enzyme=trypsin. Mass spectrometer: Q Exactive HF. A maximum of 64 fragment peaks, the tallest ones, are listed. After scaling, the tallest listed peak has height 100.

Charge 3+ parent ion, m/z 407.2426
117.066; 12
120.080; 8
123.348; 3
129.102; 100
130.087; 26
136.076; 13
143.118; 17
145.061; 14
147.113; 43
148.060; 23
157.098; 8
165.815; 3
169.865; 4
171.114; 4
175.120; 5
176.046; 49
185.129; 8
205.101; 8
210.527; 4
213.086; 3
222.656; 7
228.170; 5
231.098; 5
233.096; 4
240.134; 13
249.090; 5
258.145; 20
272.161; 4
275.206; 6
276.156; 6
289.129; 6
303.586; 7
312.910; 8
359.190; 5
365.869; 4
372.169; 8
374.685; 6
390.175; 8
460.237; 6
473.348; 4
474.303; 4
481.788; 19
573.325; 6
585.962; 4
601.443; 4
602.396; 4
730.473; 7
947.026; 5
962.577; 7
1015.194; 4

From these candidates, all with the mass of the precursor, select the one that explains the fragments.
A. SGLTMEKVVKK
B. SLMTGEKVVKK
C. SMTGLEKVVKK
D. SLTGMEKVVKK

Best fit: A
Totals of matched b and y ions: 10 for A, 5 for B, 5 for C and 6 for D.

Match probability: 99%
Ions assigned: y(1) (147.113); y(2) (275.206); y(4) (473.348); y(5) (601.443); y(6) (730.473); y(8) (962.577); y(8)²⁺ (481.788); b(2) (145.061); b(3) (258.145); b(4) (359.190); y(1)-H2O (129.102); y(1)-NH3 (130.087); b(3)-H2O (240.134); a(2) (117.066); GLT internal (272.161)